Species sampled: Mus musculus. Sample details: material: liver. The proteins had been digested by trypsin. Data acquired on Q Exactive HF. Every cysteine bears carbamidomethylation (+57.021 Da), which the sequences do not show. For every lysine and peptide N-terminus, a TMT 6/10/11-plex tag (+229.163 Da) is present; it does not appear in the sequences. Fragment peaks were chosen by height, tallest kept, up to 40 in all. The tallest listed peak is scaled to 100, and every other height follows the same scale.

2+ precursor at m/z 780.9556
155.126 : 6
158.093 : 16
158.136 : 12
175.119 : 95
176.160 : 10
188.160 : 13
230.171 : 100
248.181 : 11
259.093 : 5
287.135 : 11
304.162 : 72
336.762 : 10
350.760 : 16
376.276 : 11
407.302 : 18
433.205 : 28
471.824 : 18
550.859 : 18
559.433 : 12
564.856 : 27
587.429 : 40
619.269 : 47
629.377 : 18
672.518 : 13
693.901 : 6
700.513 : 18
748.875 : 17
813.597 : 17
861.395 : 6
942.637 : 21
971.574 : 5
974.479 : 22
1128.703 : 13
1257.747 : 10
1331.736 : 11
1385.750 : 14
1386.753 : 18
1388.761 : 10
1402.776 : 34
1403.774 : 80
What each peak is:
158.093,y1-NH3
175.119,y1
230.171,tag ion
259.093,internal-EE
287.135,y2-NH3
304.162,y2
433.205,y3
471.824,b4++
559.433,a1
564.856,b6++
587.429,b1
619.269,y5
629.377,b7++
672.518,a2
693.901,b8++
700.513,b2
813.597,b3
861.395,y7
942.637,b4
974.479,y8
1128.703,b6
1257.747,b7
Candidate peptides: {"KLLEGEEER": 0.99}
Precursor error: +2.7 ppm | Explained intensity: 66% | Cleavages seen: 7 of 8 | Observed mass: 1559.897 Da | Stretches of unproven order: G5-E6